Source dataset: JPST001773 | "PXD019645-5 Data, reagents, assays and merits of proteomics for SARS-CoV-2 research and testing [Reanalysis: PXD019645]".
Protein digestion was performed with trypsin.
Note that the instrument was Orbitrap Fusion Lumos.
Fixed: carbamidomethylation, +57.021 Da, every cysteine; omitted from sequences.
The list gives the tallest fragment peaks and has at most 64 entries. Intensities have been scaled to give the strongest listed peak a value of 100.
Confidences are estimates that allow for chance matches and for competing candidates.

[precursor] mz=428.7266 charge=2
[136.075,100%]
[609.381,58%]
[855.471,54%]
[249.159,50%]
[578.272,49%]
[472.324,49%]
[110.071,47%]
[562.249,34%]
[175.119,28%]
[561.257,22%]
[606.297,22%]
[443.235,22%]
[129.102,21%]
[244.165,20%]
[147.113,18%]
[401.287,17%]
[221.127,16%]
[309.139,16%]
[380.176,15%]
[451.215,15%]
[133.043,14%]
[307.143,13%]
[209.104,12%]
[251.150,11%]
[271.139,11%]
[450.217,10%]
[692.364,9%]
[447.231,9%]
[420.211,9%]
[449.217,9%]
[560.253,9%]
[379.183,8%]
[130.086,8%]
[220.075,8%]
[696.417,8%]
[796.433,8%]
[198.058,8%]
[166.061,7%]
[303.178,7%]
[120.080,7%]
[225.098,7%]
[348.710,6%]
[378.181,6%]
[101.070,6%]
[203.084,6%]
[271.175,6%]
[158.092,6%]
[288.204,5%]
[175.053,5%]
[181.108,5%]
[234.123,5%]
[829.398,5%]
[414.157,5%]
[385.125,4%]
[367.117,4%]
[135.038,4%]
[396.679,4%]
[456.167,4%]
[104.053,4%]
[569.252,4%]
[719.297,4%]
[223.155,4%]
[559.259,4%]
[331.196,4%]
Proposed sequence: CSHALIR
Confidence: secure
PTMs: only the fixed ones
Mass error: +0.2 ppm
Intensity explained: 28%
Precursor neutral mass: 855.439 Da
Peak labels:
  609.381 y5
  472.324 y4
  110.071 immonium H
  175.119 y1
  401.287 y3
  133.043 a1
  420.211 precursor-17^2
  220.075 a2
  696.417 y6
  348.710 y6^2
  271.175 y2-17
  158.092 y1-17
  288.204 y2
  385.125 b3
  367.117 b3-18
  456.167 b4
  569.252 b5